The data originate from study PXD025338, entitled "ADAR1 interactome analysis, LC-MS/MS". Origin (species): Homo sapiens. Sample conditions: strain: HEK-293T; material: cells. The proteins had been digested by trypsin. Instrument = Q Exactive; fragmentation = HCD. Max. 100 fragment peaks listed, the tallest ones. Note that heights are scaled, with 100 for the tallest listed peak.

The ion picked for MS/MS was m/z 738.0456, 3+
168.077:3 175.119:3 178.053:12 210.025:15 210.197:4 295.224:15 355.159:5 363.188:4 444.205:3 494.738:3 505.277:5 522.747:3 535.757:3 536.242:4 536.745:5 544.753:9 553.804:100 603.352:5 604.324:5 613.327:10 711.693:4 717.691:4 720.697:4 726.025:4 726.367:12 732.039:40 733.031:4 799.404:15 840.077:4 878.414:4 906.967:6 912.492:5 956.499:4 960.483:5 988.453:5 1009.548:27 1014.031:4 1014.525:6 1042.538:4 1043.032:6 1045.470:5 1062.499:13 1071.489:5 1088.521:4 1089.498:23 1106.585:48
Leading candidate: QGDVYRQGTTPPIWHLTDK
Estimated probability: 0.99
Modifications: none; Precursor error: +3.5 ppm; Matched intensity: 70%; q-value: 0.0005; Species: Homo sapiens
Peak assignments:
b(2)-H2O 168.077
y(3) 363.188
b(8)-NH3++ 444.205
y(8)++ 505.277
b(10)-H2O++ 544.753
y(9)++ 553.804
y(10)++ 604.324
y(5) 613.327
prec-H2O+++ 732.039
y(6) 799.404
y(15)++ 906.967
y(7) 912.492
y(16)++ 956.499
b(9)-NH3 988.453
y(8) 1009.548
y(17)++ 1014.031
y(17)++ 13C 1014.525
y(18)++ 1042.538
y(18)++ 13C 1043.032
b(10)-H2O 1088.521
b(10)-NH3 1089.498
y(9) 1106.585